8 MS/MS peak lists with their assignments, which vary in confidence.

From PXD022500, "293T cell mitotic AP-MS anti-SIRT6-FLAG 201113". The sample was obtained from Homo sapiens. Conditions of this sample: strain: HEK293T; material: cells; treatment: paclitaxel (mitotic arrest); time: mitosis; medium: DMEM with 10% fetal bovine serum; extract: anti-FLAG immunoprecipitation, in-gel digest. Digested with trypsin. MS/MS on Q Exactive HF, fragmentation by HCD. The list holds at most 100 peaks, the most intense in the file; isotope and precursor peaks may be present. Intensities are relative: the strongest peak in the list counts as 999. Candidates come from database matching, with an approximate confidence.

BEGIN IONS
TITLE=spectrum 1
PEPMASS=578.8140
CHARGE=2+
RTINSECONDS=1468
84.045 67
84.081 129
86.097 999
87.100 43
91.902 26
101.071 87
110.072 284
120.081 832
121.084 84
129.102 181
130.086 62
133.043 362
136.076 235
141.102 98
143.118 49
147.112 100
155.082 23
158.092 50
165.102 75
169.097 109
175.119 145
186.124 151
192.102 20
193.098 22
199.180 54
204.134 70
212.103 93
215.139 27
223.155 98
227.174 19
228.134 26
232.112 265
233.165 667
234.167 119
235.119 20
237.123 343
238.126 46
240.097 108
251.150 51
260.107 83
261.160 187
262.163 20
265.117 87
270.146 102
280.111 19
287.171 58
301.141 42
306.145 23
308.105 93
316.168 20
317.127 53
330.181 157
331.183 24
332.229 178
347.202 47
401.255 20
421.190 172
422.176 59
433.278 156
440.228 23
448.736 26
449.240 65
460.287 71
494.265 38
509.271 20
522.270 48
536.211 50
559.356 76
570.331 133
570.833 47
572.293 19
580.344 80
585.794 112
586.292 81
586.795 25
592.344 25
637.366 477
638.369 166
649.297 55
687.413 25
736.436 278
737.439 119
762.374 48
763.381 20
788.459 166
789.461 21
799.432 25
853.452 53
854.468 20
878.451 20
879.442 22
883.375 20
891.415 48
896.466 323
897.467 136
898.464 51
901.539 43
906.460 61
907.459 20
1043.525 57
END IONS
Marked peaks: y1 +K at 147.112 | y2 +K(+57.02) at 332.229 | y3 +T at 433.278 | y5 +GF at 637.366 | y6 +V at 736.436 | y7 +C(+57.02) at 896.466 | y7^2 at 448.736 | y8 +F at 1043.525 | y8^2 at 522.270 | b2 +LF at 261.160 | b3 +C(+57.02) at 421.190 | y1-18 at 129.102 | y1-17 at 130.086 | y7-18 at 878.451 | y7-17 at 879.442 | y7-17^2 at 440.228 | a2 at 233.165 | internal C(+57.02)V-28 at 232.112 | internal C(+57.02)V at 260.107 | internal FC(+57.02)-28 at 280.111 | internal TK(+57.02) at 287.171 | internal GFT at 306.145 | internal FC(+57.02) at 308.105 | internal C(+57.02)VG at 317.127 | Imm-K-17 at 84.081 | Imm-L/I at 86.097 | Imm-F at 120.081 | Imm-C(cam) at 133.043 | Imm-L/I 13C at 87.100 | Imm-F 13C at 121.084 | a2 13C at 234.167 | b2 13C at 262.163 | y5 13C at 638.369 | y6 13C at 737.439 | y7 13C at 897.467 | y7 13C2 at 898.464
What it could be:
#1 LFC(+57.02)VGFTK(+57.02)K (confidence 0.75)
Precursor neutral mass: 1155.613 Da

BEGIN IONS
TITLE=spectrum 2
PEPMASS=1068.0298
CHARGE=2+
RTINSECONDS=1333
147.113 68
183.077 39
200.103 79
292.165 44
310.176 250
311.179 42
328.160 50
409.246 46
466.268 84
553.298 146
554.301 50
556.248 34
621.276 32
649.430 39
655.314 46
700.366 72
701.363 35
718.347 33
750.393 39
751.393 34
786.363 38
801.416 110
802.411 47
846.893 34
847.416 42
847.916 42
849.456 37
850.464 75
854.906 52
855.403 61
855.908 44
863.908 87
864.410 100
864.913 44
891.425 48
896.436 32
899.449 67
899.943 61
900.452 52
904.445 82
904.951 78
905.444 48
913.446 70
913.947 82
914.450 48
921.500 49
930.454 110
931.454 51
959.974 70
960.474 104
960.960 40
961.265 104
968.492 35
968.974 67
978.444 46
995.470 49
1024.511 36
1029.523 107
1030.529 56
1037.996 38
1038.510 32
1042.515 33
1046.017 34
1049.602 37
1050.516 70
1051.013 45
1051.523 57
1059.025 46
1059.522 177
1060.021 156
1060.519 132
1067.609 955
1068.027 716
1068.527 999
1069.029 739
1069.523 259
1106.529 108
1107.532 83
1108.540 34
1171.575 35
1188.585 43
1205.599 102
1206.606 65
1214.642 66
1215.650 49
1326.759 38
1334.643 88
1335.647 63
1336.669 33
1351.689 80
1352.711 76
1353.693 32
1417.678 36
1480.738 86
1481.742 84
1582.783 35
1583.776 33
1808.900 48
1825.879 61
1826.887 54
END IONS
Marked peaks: y1 +K at 147.113 | y2 +Y at 310.176 | y3 +V at 409.246 | y4 +G at 466.268 | y5 +S at 553.298 | y6 +F at 700.366 | y7 +T at 801.416 | y8 +E at 930.454 | y9 +V at 1029.523 | y10 +K(+57.02) at 1214.642 | y11 +H at 1351.689 | y12 +E at 1480.738 | y14^2 +NV at 847.416 | y15^2 +N at 904.445 | y16^2 +Q at 968.492 | b2 +AQ at 200.103 | b3 +Q at 328.160 | b5 +NN at 556.248 | b6 +V at 655.314 | b9 +EHK(+57.02) at 1106.529 | b10 +V at 1205.599 | b11 +E at 1334.643 | b12^2 +T at 718.347 | b13 +F at 1582.783 | b15^2 +SG at 863.908 | b16 +V at 1825.879 | b16^2 at 913.446 | y2-18 at 292.165 | y16-17^2 at 959.974 | b2-17 at 183.077 | b10-17 at 1188.585 | b12-18 at 1417.678 | b15-18^2 at 854.906 | b15-17^2 at 855.403 | prec-18^2 at 1059.025 | prec-17^2 at 1059.522 | prec^2 at 1068.027 | y2 13C at 311.179 | y5 13C at 554.301 | y14^2 13C at 847.916 | b15-17^2 13C at 855.908 | b15^2 13C at 864.410 | b15^2 13C2 at 864.913 | y15^2 13C at 904.951 | b16^2 13C at 913.947 | b16^2 13C2 at 914.450 | y8 13C at 931.454 | y16-17^2 13C at 960.474 | y9 13C at 1030.529 | prec-17^2 13C at 1060.021 | prec-17^2 13C2 at 1060.519 | prec^2 13C at 1068.527 | prec^2 13C2 at 1069.029 | prec^2 13C3 at 1069.523 | b9 13C at 1107.532 | b9 13C2 at 1108.540 | b10 13C at 1206.606 | y10 13C at 1215.650 | b11 13C at 1335.647 | y12 13C at 1481.742 | b13 13C at 1583.776 | b16 13C at 1826.887
What it could be:
#1 AQQNNVEHK(+57.02)VETFSGVYK (confidence 0.70)
Precursor neutral mass: 2134.045 Da

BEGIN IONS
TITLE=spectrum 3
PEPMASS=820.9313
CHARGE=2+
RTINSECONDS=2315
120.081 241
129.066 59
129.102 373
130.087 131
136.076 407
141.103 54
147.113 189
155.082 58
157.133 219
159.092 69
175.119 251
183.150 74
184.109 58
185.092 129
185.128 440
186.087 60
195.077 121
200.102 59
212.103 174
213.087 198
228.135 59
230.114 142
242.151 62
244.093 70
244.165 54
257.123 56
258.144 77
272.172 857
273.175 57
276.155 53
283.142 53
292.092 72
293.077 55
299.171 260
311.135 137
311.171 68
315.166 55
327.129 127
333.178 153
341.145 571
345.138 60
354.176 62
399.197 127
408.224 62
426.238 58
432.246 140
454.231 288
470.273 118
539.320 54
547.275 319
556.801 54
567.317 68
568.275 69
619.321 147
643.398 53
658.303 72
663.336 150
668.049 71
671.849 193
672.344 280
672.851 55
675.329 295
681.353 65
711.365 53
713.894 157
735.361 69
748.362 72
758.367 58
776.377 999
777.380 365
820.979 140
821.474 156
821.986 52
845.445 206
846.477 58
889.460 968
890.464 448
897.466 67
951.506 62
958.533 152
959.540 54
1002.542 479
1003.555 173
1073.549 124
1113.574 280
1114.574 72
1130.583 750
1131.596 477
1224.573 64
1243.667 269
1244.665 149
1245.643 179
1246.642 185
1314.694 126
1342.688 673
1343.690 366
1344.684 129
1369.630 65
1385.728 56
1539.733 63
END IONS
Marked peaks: y1 +K at 147.113 | y2 +E(+57.02) at 333.178 | y3 +V at 432.246 | y4 +D at 547.275 | y5 +Q at 675.329 | y6 +T at 776.377 | y7 +L at 889.460 | y8 +L at 1002.542 | y10 +DQ at 1245.643 | y11 +P at 1342.688 | y11^2 at 671.849 | b2 +IA at 185.128 | b3 +N at 299.171 | y1-18 at 129.102 | y1-17 at 130.087 | y2-18 at 315.166 | y5-17 at 658.303 | y6-18 at 758.367 | y9-17 at 1113.574 | y9-18^2 at 556.801 | y11-17^2 at 663.336 | b7-17 at 735.361 | a2 at 157.133 | internal NP-28 at 184.109 | internal PD-28 at 185.092 | internal AN at 186.087 | internal NP at 212.103 | internal PD at 213.087 | internal TQ at 230.114 | internal QL at 242.151 | internal DQ at 244.093 | internal ANP at 283.142 | internal NPD at 327.129 | internal PDQ at 341.145 | internal TQD at 345.138 | internal PDQL at 454.231 | internal PDQLL at 567.317 | y11^2 13C at 672.344 | y11^2 13C2 at 672.851 | y6 13C at 777.380 | y7 13C at 890.464 | y9-17 13C at 1114.574 | y10 13C at 1246.642 | y11 13C at 1343.690 | y11 13C2 at 1344.684
What it could be:
#1 IANPDQLLTQDVE(+57.02)K (confidence 0.75)
Precursor neutral mass: 1639.848 Da

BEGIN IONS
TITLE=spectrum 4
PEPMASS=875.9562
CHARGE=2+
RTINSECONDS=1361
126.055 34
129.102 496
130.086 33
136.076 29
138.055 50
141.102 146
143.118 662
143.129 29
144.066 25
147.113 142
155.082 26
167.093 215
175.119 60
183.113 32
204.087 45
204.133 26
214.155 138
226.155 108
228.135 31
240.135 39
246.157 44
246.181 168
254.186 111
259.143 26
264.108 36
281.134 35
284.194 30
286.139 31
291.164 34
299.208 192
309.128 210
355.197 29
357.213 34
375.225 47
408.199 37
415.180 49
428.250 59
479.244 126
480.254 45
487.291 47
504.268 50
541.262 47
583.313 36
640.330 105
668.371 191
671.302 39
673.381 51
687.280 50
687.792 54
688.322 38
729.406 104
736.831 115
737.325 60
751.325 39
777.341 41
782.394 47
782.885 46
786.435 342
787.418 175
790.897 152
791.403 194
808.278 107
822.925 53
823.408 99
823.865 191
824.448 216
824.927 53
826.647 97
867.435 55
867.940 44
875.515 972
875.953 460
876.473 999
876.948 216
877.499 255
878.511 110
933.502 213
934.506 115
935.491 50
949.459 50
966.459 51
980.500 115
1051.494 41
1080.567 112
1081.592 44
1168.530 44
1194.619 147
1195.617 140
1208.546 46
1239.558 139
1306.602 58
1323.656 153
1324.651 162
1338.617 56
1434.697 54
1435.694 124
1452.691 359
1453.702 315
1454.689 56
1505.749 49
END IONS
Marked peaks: y1 +K at 147.113 | y2 +V at 246.181 | y3 +E at 375.225 | y4 +E at 504.268 | y6 +PK at 729.406 | y7 +G at 786.435 | y8 +F at 933.502 | y9 +F at 1080.567 | y10 +N at 1194.619 | y11 +E at 1323.656 | y12 +E at 1452.691 | y13^2 +K at 790.897 | b2 +(+57.02)-LK at 299.208 | b3 +E at 428.250 | b12 at 1505.749 | y1-18 at 129.102 | y1-17 at 130.086 | y3-18 at 357.213 | y12-18 at 1434.697 | y12-17 at 1435.694 | y13-17^2 at 782.394 | a1 at 143.118 | prec-17^2 at 867.435 | prec^2 at 875.953 | internal PKE at 355.197 | y13^2 13C at 791.403 | prec-17^2 13C at 867.940 | y8 13C at 934.506 | y10 13C at 1195.617 | y11 13C at 1324.651 | y12 13C at 1453.702
What it could be:
#1 (+57.02)-LKEENFFGPKEEVK (confidence 0.85)
Calculated mass: 1749.8938 Da
Intensity explained: 43%
Precursor neutral mass: 1749.898 Da

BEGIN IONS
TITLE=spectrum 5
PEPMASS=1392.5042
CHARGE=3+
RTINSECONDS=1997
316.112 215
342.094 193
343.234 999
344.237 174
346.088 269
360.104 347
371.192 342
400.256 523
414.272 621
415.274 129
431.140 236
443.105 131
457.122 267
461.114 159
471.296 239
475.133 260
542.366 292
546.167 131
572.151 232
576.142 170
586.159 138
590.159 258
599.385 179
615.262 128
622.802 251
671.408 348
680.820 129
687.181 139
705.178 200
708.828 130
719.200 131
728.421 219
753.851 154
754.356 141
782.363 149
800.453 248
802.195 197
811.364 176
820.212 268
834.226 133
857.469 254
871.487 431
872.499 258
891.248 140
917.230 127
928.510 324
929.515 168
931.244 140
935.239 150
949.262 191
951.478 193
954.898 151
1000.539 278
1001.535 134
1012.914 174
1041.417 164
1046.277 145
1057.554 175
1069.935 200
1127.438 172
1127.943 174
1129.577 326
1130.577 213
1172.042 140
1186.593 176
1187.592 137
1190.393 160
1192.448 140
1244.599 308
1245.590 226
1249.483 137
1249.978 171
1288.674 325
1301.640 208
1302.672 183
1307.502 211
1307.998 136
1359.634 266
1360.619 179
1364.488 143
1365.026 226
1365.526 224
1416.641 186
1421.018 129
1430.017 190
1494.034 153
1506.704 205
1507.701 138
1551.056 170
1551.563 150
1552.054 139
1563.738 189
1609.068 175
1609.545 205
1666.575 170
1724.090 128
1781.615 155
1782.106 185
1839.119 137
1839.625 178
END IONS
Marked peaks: y3 +PVK at 343.234 | y4 +A at 414.272 | y5 +K at 542.366 | y6 +E at 671.408 | y7 +E at 800.453 | y8 +A at 871.487 | y9 +E at 1000.539 | y10 +E at 1129.577 | y11 +D at 1244.599 | y11^2 at 622.802 | y12 +D at 1359.634 | y13 +F at 1506.704 | y13^2 at 753.851 | y14^2 +D at 811.364 | y16^2 +D(+57.02)D at 954.898 | y18^2 +DD at 1069.935 | y19^2 +D at 1127.438 | y21^2 +DE at 1249.483 | y23^2 +DD at 1364.488 | y26^2 +DEE at 1551.056 | b4 at 371.192 | b6 +ED at 615.262 | b11 at 1190.393 | internal ADE at 316.112 | internal DED-18 at 342.094 | internal DDD at 346.088 | internal DED at 360.104 | internal ADED at 431.140 | internal DDDD at 461.114 | internal DEDD at 475.133 | y3 13C at 344.237 | y4 13C at 415.274 | y13^2 13C at 754.356 | y9 13C at 1001.535 | y19^2 13C at 1127.943 | y10 13C at 1130.577 | y21^2 13C at 1249.978 | y13 13C at 1507.701 | y26^2 13C at 1551.563 | y26^2 13C2 at 1552.054
What it could be:
#1 LAADEDDDDDDEEDDDEDDDD(+57.02)DDFDDEEAEEKAPVK (confidence 0.20)
#2 LAADEDDDDDDEEDDDED(+57.02)DDDDDFDDEEAEEKAPVK (confidence 0.15)
#3 LAADEDDDDDDEEDDDEDDDDD(+57.02)DFDDEEAEEKAPVK (confidence 0.10)
#4 LAADEDDDDDDEEDDDEDDD(+57.02)DDDFDDEEAEEKAPVK (confidence 0.10)
Precursor neutral mass: 4174.491 Da

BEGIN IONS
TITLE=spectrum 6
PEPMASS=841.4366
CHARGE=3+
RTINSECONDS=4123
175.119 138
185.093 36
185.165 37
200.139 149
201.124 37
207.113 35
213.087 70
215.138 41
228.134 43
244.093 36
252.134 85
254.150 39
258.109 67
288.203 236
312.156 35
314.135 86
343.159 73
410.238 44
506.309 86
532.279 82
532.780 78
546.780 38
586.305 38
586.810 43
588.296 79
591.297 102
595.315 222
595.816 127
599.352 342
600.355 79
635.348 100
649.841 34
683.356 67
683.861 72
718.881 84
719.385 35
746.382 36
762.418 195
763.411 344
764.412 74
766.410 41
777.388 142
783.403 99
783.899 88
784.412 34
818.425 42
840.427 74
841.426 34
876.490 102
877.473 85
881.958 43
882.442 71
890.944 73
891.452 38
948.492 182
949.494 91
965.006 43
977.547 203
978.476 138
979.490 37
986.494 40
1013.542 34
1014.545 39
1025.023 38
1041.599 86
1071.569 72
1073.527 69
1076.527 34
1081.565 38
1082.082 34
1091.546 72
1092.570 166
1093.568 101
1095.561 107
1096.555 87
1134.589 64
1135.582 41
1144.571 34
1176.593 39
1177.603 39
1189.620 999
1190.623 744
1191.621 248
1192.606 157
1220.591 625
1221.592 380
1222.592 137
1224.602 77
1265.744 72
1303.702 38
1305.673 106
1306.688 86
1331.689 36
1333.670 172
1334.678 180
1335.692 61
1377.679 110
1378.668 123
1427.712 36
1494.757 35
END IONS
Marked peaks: y1 +R at 175.119 | y4 +LFA at 506.309 | y5 +E at 635.348 | y6 +Q at 763.411 | y7 +L at 876.490 | y8 +T at 977.547 | y9 +D at 1092.570 | y10 +P at 1189.620 | y10^2 at 595.315 | b7 at 777.388 | b9 +SN at 978.476 | b10 +L at 1091.546 | b11 +E at 1220.591 | b12 +I at 1333.670 | y6-17 at 746.382 | y10-18^2 at 586.305 | b10-18 at 1073.527 | a2 at 207.113 | a12 at 1305.673 | internal PD-28 at 185.093 | internal NL-28 at 200.139 | internal PD at 213.087 | internal TL at 215.138 | internal NL at 228.134 | internal QE at 258.109 | internal PDT at 314.135 | y10-18^2 13C at 586.810 | y10^2 13C at 595.816 | y6 13C at 764.412 | y9 13C at 1093.568 | y10 13C at 1190.623 | y10 13C2 at 1191.621 | b11 13C at 1221.592 | b11 13C2 at 1222.592 | b12 13C at 1334.678 | b12 13C2 at 1335.692
What it could be:
#1 FSSALRN(+0.98)SNLEIPDTLQELFAR (confidence 0.85)
#2 FSSALRNSN(+0.98)LEIPDTLQELFAR (confidence 0.15)
Calculated mass: 2521.2813 Da
Intensity explained: 58%
Precursor neutral mass: 2521.288 Da

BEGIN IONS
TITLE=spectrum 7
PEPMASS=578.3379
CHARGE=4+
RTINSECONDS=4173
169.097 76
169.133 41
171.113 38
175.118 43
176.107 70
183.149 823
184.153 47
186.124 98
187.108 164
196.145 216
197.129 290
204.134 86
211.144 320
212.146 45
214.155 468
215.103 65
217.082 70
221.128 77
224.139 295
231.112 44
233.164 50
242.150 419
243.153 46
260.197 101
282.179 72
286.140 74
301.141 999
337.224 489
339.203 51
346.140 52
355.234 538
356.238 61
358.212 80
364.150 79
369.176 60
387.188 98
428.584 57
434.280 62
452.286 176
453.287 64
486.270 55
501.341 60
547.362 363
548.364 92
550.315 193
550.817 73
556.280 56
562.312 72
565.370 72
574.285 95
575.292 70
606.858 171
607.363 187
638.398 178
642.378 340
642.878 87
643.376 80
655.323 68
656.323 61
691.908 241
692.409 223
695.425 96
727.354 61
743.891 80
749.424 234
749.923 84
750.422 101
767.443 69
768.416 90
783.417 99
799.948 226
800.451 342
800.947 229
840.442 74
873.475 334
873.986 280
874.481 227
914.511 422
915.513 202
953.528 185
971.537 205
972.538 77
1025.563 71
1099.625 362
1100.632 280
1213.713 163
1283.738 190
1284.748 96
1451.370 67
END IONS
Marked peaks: y2 +IK at 260.197 | y4 +QL at 501.341 | y5 +H at 638.398 | y6 +E at 767.443 | y7 +F at 914.511 | y8 +K(+57.02) at 1099.625 | y8^2 at 550.315 | y9^2 +L at 606.858 | y10 +A at 1283.738 | y10^2 at 642.378 | y10^3 at 428.584 | y11^2 +V at 691.908 | y12^2 +D at 749.424 | y13^2 +T at 799.948 | y14^2 +F at 873.475 | b2 +QL at 242.150 | b3 +I at 355.234 | b4 +P at 452.286 | b5 +I at 565.370 | b2-18 at 224.139 | b3-18 at 337.224 | b4-18 at 434.280 | b5-18 at 547.362 | a2 at 214.155 | internal VA at 171.113 | internal IP-28 at 183.149 | internal DV-28 at 187.108 | internal IP at 211.144 | internal DV at 215.103 | internal TD at 217.082 | internal DVA at 286.140 | internal FTD-18 at 346.140 | internal PIF at 358.212 | internal FTD at 364.150 | internal TDVA at 387.188 | internal PIFTD at 574.285 | internal IP-28 13C at 184.153 | internal IP 13C at 212.146 | b2 13C at 243.153 | b3 13C at 356.238 | b4 13C at 453.287 | b5-18 13C at 548.364 | y8^2 13C at 550.817 | internal PIFTD 13C at 575.292 | y9^2 13C at 607.363 | y10^2 13C at 642.878 | y10^2 13C2 at 643.376 | y11^2 13C at 692.409 | y12^2 13C at 749.923 | y12^2 13C2 at 750.422 | y13^2 13C at 800.451 | y13^2 13C2 at 800.947 | y7 13C at 915.513 | y8 13C at 1100.632 | y10 13C at 1284.748
What it could be:
#1 QLIPIFTDVALK(+57.02)FEHQLIK (confidence 0.60)
#2 QLIPIFTDVALKFE(+57.02)HQLIK (confidence 0.10)
Precursor neutral mass: 2309.322 Da

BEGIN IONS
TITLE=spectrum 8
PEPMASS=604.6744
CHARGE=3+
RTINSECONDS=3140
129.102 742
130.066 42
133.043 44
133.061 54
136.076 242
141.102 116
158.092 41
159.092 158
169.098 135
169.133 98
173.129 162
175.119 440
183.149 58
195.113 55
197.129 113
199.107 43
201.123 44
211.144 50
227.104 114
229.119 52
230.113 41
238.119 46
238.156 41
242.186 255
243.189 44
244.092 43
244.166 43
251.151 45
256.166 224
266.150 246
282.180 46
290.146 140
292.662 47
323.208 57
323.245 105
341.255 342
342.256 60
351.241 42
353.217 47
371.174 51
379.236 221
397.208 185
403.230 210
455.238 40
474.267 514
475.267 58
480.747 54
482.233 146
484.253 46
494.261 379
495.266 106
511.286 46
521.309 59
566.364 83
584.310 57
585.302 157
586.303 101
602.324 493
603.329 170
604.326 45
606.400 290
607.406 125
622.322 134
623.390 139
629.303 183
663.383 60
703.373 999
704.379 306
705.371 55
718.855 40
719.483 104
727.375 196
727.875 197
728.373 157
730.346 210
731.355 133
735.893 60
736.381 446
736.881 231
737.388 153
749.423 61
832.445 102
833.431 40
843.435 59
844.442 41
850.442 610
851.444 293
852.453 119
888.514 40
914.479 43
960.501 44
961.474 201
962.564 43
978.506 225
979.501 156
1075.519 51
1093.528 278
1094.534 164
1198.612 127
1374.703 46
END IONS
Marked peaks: y1 +R at 175.119 | y2 +D at 290.146 | y3 +L at 403.230 | y4 +A at 474.267 | y5 +Q at 602.324 | y6 +T at 703.373 | y7 +F at 850.442 | y8 +Q at 978.506 | y9 +N(+0.98) at 1093.528 | y12 +PAI at 1374.703 | y13^2 +P at 736.381 | b2 +LK at 242.186 | b3 +V at 341.255 | b6 +PPA at 606.400 | b7 +I at 719.483 | b9 +N(+0.98)Q at 962.564 | y1-17 at 158.092 | y5-18 at 584.310 | y5-17 at 585.302 | y5-18^2 at 292.662 | y8-17 at 961.474 | y8-18^2 at 480.747 | y9-18 at 1075.519 | y13-18^2 at 727.375 | b3-18 at 323.245 | b4-17^2 at 211.144 | b7-18^2 at 351.241 | internal PA-28 at 141.102 | internal PA at 169.098 | internal VP-28 at 169.133 | internal PP at 195.113 | internal VP at 197.129 | internal IN(+0.98)-28 at 201.123 | internal IN(+0.98) at 229.119 | internal TQ at 230.113 | internal N(+0.98)Q at 244.092 | internal PPA at 266.150 | internal PAI at 282.180 | internal PPAI at 379.236 | internal PAIN(+0.98) at 397.208 | internal PPAIN(+0.98) at 494.261 | internal PPAIN(+0.98)Q at 622.322 | b2 13C at 243.189 | b3 13C at 342.256 | y4 13C at 475.267 | internal PPAIN(+0.98) 13C at 495.266 | y5-17 13C at 586.303 | y5 13C at 603.329 | b6 13C at 607.406 | y6 13C at 704.379 | y13-18^2 13C at 727.875 | y13-18^2 13C2 at 728.373 | y13^2 13C at 736.881 | y13^2 13C2 at 737.388 | y7 13C at 851.444 | y7 13C2 at 852.453 | y8 13C at 979.501 | y9 13C at 1094.534
What it could be:
#1 LKVPPAIN(+0.98)QFTQALDR (confidence 0.98)
Calculated mass: 1810.9941 Da
Intensity explained: 72%
Precursor neutral mass: 1811.001 Da